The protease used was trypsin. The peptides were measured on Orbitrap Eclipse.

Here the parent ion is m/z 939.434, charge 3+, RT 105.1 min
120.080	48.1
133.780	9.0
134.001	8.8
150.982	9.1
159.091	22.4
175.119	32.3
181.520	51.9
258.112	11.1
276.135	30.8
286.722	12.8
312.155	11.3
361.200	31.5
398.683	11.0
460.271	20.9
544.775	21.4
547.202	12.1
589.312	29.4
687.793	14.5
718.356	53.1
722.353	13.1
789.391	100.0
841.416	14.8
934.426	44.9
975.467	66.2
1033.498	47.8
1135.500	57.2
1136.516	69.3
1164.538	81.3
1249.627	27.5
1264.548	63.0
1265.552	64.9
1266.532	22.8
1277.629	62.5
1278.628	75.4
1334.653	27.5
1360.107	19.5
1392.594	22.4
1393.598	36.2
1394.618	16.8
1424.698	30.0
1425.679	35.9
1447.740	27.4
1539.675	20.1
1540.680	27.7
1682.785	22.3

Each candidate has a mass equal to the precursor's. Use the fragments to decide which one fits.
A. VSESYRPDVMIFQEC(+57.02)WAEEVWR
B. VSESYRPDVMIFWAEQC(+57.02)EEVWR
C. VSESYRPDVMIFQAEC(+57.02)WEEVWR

The answer is VSESYRPDVMIFQEC(+57.02)WAEEVWR, option A. Matched b and y ions per candidate: 17 for A, 15 for B and 14 for C.

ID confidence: 99%
Fragment ions: immonium F (120.080), immonium W (159.091), y(1) (175.119), internal FQ (276.135), internal PDV (312.155), y(2) (361.200), y(3) (460.271), internal EC(+57.02)WA (547.202), y(4) (589.312), y(10)-18^2 (687.793), y(5) (718.356), b(6) (722.353), y(6) (789.391), b(8) (934.426), y(7) (975.467), b(9) (1033.498), y(8) (1135.500), b(10) (1164.538), a(11) (1249.627), y(9) (1264.548), y(9) 13C (1265.552), b(11) (1277.629), b(11) 13C (1278.628), y(10) (1392.594), y(10) 13C (1393.598), b(12) (1424.698), y(11) (1539.675), y(11) 13C (1540.680)